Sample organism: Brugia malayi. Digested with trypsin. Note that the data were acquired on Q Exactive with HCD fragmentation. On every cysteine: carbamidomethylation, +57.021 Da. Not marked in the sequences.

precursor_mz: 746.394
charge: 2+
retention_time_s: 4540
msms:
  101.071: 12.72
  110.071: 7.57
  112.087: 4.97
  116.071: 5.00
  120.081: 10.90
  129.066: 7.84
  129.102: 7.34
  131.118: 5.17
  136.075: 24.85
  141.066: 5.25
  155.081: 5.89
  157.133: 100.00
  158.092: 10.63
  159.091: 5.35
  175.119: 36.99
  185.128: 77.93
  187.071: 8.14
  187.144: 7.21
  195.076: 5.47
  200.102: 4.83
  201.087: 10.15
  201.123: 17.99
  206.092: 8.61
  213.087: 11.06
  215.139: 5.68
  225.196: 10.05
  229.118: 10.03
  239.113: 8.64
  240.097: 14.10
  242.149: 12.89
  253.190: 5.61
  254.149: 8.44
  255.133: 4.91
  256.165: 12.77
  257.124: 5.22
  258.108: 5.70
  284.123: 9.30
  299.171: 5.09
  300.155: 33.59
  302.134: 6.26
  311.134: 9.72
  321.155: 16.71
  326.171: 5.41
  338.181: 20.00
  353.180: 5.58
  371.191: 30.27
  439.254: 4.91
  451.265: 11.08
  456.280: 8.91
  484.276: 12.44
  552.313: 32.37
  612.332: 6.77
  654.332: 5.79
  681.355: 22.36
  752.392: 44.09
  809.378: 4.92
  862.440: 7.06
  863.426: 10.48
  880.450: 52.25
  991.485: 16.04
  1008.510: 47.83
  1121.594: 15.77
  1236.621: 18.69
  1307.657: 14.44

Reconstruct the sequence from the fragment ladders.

The precursor m/z of 746.394 at charge 2+ translates to a neutral mass of 1490.773 Da.

We read the y series from the C-terminus, starting from water plus a proton (19.018):
y1 175.119: +156.101 = R
y2 338.181: +163.062 = Y
y3 451.265: +113.084 = L/I
y4 552.313: +101.048 = T
y5 681.355: +129.042 = E
y6 752.392: +71.037 = A
y7 880.450: +128.058 = Q
y8 1008.510: +128.060 = Q
y9 1121.594: +113.084 = L/I
y10 1236.621: +115.027 = D
y11 1307.657: +71.036 = A
Step from the final y ion to the whole peptide (MH+): 184.12 = a gap that may be A + L/I (this step gives no order)

b series, read from the N-terminus, beginning at a proton (1.007):
b2 185.128: +184.121 = a gap that may be A + L/I (this step gives no order)
b3 256.165: +71.037 = A
b4 371.191: +115.026 = D
b5 484.276: +113.085 = L/I
b6 612.332: +128.056 = Q

Result: {184.121}ADLQQAETLYR, incomplete where a mass is shown. Mass does not tell L from I, so L stands for either.

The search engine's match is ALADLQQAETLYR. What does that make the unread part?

184.121: AL, 184.121 by calculation
Total: 1490.773 Da calculated, 1490.773 Da from the precursor.

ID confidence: 99%
Labelled peaks:
y1	175.119
y2	338.181
y3	451.265
y4	552.313
y5	681.355
y6	752.392
y7	880.450
y8	1008.510
y9	1121.594
y10	1236.621
y11	1307.657
y11++	654.332
b2	185.128
b3	256.165
b4	371.191
b5	484.276
b6	612.332
y1-NH3	158.092
y2-NH3	321.155
y7-H2O	862.440
y7-NH3	863.426
y8-NH3	991.485
b4-H2O	353.180
a2	157.133
a5	456.280
int. AD	187.071
int. TL-CO	187.144
int. QA	200.102
int. AE	201.087
int. DL-CO	201.123
int. TL	215.139
int. DL	229.118
int. LQ	242.149
int. QQ	257.124
int. AET-H2O	284.123
int. LAD	300.155
int. AET	302.134
Imm-Q	101.071
Imm-R-NH3	112.087
Imm-Y	136.075